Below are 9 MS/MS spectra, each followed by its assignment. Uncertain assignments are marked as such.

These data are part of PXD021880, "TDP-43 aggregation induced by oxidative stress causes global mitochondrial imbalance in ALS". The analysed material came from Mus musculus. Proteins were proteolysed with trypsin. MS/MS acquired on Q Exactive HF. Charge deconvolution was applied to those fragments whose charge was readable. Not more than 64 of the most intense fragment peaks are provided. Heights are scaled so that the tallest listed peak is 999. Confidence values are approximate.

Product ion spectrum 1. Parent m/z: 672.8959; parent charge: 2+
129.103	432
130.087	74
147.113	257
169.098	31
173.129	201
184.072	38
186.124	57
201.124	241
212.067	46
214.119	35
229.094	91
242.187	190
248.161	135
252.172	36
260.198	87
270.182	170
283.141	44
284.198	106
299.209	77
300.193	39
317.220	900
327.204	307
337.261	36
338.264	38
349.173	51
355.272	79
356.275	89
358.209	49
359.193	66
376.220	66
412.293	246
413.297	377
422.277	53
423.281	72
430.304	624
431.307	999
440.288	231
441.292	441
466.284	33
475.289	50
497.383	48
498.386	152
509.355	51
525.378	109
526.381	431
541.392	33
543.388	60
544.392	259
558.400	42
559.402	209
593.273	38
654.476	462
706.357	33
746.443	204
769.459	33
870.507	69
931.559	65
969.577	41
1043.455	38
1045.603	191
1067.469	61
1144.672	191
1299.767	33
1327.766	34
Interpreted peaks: 129.103 [y1-H2O] | 147.113 [y1] | 201.124 [b2] | 746.443 [y7] | 173.129 [a2] | 1045.603 [y9] | 1144.672 [y10] | 248.161 [y2] | 130.087 [y1-NH3] | 870.507 [b8] | 359.193 [y3-NH3] | 376.220 [y3] | 931.559 [y8] | 475.289 [y4] | 358.209 [y3-H2O] | 969.577 [b9] | 300.193 [b3] | 466.284 [y8++]
Best hit: SLVNK(cam)GTLVQTK
Probability correct: 0.75
Measured neutral mass: 1343.777 Da

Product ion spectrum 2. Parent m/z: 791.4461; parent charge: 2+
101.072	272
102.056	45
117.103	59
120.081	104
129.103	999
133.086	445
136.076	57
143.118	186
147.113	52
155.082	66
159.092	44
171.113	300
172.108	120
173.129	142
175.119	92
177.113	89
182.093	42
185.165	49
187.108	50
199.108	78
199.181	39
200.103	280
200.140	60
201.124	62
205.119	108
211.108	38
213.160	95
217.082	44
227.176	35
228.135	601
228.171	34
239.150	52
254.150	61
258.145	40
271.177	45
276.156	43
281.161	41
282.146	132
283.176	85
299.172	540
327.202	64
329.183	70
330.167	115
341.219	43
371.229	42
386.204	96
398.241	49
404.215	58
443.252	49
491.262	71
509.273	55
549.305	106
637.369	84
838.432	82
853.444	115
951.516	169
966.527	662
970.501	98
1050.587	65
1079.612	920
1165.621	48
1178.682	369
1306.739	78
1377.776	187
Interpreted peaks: 1079.612 [b11] | 966.527 [b10] | 299.172 [internal VQA] | 1178.682 [b12] | 101.072 [imm Q] | 1377.776 [b14] | 853.444 [b9] | 330.167 [internal SEL] | 205.119 [y2] | 386.204 [y4-H2O] | 637.369 [b7] | 1306.739 [b13] | 404.215 [y4] | 509.273 [internal PAGPSV] | 187.108 [y2-H2O] | 398.241 [internal VQAV] | 443.252 [internal SELI] | 102.056 [imm E] | 276.156 [y3] | 341.219 [internal IVQ] | 258.145 [y3-H2O]
Best hit: KPAGPSVSELIVQAVS
Probability correct: 0.90
Formula: C70H120N18O23
Theoretical neutral mass: 1580.8774 Da
Cleavages seen: 7 of 15
Protein match: Histone H1.1 (H1-1, P43275)
Measured neutral mass: 1580.878 Da

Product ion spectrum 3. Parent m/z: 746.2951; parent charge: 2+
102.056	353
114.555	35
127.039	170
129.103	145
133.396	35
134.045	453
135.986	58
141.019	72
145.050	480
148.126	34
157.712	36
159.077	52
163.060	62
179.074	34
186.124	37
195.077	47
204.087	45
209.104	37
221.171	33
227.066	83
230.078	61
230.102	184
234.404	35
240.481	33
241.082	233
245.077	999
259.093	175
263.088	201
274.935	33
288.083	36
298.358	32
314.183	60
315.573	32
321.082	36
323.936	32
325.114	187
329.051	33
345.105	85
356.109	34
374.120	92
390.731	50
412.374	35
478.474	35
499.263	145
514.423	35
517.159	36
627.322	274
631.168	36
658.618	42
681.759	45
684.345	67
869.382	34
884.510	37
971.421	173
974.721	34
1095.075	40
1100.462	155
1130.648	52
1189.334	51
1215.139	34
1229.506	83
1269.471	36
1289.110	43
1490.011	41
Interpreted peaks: 245.077 [y2-H2O] | 134.045 [y1] | 102.056 [imm E] | 627.322 [b8] | 241.082 [internal EE-H2O] | 263.088 [y2] | 259.093 [internal EE] | 971.421 [b11] | 1100.462 [b12] | 499.263 [b6] | 374.120 [y3-H2O] | 345.105 [internal GD(cam)D] | 1229.506 [b13] | 684.345 [b9] | 230.078 [internal GD(cam)] | 314.183 [b3] | 186.124 [b2] | 288.083 [internal D(cam)D]
Best hit: KGQGGAGAGD(cam)DEEED
Probability correct: 0.35
Not ruled out: KGQGGAGAGDD(cam)EEED [0.35]
Measured neutral mass: 1490.576 Da

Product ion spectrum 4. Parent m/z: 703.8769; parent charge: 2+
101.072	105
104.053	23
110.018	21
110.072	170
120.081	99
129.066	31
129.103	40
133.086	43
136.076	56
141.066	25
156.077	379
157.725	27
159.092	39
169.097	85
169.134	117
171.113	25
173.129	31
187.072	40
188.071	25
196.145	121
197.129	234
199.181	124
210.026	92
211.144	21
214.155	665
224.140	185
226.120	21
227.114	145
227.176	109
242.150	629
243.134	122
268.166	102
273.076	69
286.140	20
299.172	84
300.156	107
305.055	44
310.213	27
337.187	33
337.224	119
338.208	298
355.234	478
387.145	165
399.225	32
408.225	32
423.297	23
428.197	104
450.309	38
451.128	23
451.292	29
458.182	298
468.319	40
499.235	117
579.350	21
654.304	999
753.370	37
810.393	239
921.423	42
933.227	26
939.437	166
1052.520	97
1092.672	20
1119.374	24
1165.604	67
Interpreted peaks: 654.304 [y6] | 214.155 [a2] | 242.150 [b2] | 355.234 [b3] | 156.077 [y1] | 338.208 [b3-NH3] | 458.182 [y4] | 810.393 [y8] | 197.129 [internal VP] | 224.140 [b2-H2O] | 110.072 [imm H] | 939.437 [y9] | 387.145 [y3] | 227.114 [y2] | 199.181 [internal LL-CO] | 243.134 [internal LE] | 337.224 [b3-H2O] | 499.235 [internal PVAC(cam)A] | 169.134 [internal VP-CO] | 227.176 [internal LL] | 300.156 [internal LEG] | 101.072 [a1] | 428.197 [internal PVAC(cam)] | 268.166 [internal PVA] | 1052.520 [y10] | 1165.604 [y11] | 921.423 [y9-H2O] | 468.319 [b4] | 187.072 [internal EG] | 450.309 [b4-H2O] | 753.370 [y7] | 399.225 [internal LEGV] | 451.292 [b4-NH3] | 171.113 [internal VA] | 579.350 [b5-H2O] | 286.140 [internal EGV]
Best hit: QLLLEGVPVAC(cam)AH
Probability correct: 0.99
Formula: C62H103N17O18S
Theoretical neutral mass: 1405.7388 Da
Cleavages seen: 10 of 12
Protein match: Processing of 1, ribonuclease P/MRP family, (S. cerevisiae) (Pop1, Q8K205)
Measured neutral mass: 1405.739 Da

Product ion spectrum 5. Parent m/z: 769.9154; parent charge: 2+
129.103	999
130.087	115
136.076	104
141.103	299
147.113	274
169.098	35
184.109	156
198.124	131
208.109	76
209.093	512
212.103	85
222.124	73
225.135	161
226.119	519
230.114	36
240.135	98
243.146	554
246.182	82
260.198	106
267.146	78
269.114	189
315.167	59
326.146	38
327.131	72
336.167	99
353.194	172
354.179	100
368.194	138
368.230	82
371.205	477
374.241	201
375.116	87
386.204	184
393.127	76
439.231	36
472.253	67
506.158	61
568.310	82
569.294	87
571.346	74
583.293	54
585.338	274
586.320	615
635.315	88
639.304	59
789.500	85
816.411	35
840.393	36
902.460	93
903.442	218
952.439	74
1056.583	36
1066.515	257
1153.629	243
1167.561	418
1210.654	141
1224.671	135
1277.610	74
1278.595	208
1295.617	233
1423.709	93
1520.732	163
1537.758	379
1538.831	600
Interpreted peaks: 129.103 [y1-H2O] | 1538.831 [prec] | 147.113 [y1] | 1153.629 [y10] | 386.204 [b3] | 368.194 [b3-H2O] | 1224.671 [y11] | 130.087 [y1-NH3] | 568.310 [y10-H2O++] | 246.182 [y2] | 571.346 [y5] | 315.167 [b2] | 840.393 [b7] | 1056.583 [y9]
Best hit: KE(cam)APPMEKPEVVK
Probability correct: 0.35
Not ruled out: K(cam)EAPPMEKPEVVK [0.05]
Measured neutral mass: 1537.816 Da

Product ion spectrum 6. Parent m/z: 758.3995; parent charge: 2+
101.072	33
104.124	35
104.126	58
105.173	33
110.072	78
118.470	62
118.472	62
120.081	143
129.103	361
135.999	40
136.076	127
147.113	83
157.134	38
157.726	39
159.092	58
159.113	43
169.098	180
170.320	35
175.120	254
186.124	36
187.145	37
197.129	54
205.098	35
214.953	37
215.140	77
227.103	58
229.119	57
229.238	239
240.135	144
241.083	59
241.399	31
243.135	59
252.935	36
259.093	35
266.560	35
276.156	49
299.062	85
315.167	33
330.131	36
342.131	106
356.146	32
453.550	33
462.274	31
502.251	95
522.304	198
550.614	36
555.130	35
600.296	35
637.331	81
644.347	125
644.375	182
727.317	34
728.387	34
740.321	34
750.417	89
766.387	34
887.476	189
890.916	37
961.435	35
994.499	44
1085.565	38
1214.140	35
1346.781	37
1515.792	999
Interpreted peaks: 1515.792 [prec] | 175.120 [y1] | 522.304 [y4] | 887.476 [y7] | 120.081 [imm F] | 644.347 [y10++] | 750.417 [y6] | 637.331 [y5] | 110.072 [imm H] | 229.119 [b2] | 994.499 [b8] | 766.387 [b6] | 101.072 [imm Q]
Best hit: LDSQK(cam)HIDFSLR
Probability correct: 0.70
Measured neutral mass: 1514.784 Da

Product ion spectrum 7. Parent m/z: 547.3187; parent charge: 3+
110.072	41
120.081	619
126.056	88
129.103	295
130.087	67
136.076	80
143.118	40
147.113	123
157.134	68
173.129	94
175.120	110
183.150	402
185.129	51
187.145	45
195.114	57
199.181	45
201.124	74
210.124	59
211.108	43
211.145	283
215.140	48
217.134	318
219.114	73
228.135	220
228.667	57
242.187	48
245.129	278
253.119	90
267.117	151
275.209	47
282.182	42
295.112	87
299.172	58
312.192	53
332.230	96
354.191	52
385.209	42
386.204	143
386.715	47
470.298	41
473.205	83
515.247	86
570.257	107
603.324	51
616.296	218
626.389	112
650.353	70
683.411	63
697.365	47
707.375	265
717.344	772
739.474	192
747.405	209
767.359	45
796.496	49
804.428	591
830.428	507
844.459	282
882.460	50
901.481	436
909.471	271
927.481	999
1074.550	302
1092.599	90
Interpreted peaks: 804.428 [y6] | 901.481 [y7] | 129.103 [y1-H2O] | 707.375 [y5] | 739.474 [b7] | 147.113 [y1] | 626.389 [b6] | 570.257 [internal PPPYD] | 332.230 [y2] | 473.205 [internal PPYD] | 136.076 [imm Y] | 650.353 [y11++] | 130.087 [y1-NH3] | 354.191 [y5++] | 242.187 [b2] | 385.209 [internal VLDG]
Best hit: LKVLDGIPPPYDK(cam)K
Probability correct: 0.40
Not ruled out: LKVLDGIPPPYD(cam)KK [0.35]
Measured neutral mass: 1638.934 Da

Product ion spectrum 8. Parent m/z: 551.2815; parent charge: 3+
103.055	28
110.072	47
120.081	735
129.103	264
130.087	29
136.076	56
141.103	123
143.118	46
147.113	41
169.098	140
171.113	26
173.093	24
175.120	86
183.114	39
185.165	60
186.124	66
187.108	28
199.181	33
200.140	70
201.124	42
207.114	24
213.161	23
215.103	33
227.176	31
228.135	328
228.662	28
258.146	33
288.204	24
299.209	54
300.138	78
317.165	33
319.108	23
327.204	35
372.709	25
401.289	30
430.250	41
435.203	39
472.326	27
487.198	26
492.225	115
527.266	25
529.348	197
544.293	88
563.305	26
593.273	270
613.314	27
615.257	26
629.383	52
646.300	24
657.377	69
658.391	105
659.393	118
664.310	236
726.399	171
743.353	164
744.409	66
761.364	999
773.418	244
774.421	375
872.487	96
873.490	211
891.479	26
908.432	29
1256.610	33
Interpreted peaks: 761.364 [y7] | 120.081 [imm F] | 228.135 [internal LN] | 593.273 [y5] | 129.103 [y1-H2O] | 664.310 [y6] | 726.399 [b6-H2O] | 743.353 [y7-H2O] | 169.098 [internal PA] | 141.103 [internal PA-CO] | 492.225 [y4] | 544.293 [b4] | 300.138 [b2-NH3] | 200.140 [internal LN-CO] | 657.377 [b5] | 744.409 [b6] | 299.209 [internal K(cam)L] | 629.383 [a5] | 201.124 [internal IS] | 430.250 [b3] | 147.113 [y1] | 435.203 [y3] | 183.114 [internal IS-H2O] | 317.165 [b2] | 258.146 [y2-NH3] | 908.432 [y8] | 130.087 [y1-NH3] | 615.257 [internal PATGC(cam)Q] | 891.479 [b7] | 487.198 [internal PATGC(cam)] | 372.709 [b6++] | 527.266 [b4-NH3] | 646.300 [y6-H2O] | 173.093 [internal AT] | 207.114 [b3-NH3++] | 319.108 [internal TGC(cam)]
Best hit: MK(cam)LNISFPATGC(cam)QK
Probability correct: 0.40
Not ruled out: (cam)-MKLNISFPATGC(cam)QK [0.30]
Measured neutral mass: 1650.823 Da

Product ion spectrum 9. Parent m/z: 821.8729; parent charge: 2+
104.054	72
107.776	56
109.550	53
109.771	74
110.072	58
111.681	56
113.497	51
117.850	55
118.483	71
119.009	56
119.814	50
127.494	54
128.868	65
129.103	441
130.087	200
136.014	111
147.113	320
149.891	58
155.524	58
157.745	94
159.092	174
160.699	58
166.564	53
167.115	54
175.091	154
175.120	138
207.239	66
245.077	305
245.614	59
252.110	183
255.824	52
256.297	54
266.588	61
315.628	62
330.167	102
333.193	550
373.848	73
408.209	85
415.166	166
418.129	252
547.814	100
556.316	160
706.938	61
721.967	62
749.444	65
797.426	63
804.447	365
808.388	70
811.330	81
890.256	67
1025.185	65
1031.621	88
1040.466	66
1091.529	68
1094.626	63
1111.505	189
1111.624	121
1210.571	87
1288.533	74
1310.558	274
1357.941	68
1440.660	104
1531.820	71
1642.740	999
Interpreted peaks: 1642.740 [prec] | 333.193 [y2] | 129.103 [y1-H2O] | 147.113 [y1] | 1310.558 [b13] | 130.087 [y1-NH3] | 1111.505 [y10] | 159.092 [imm W] | 415.166 [b4-H2O] | 175.091 [a2] | 1440.660 [y13] | 330.167 [internal TEV] | 1210.571 [y11] | 811.330 [b8] | 104.054 [imm M] | 1040.466 [y9]
Best hit: MATEVAADALGEEWK plus a sodium ion in place of a proton (+21.982 Da), site not determined
Probability correct: 0.90
Protein match: Small ribosomal subunit protein eS6 (Rps6, P62754)
Measured neutral mass: 1641.731 Da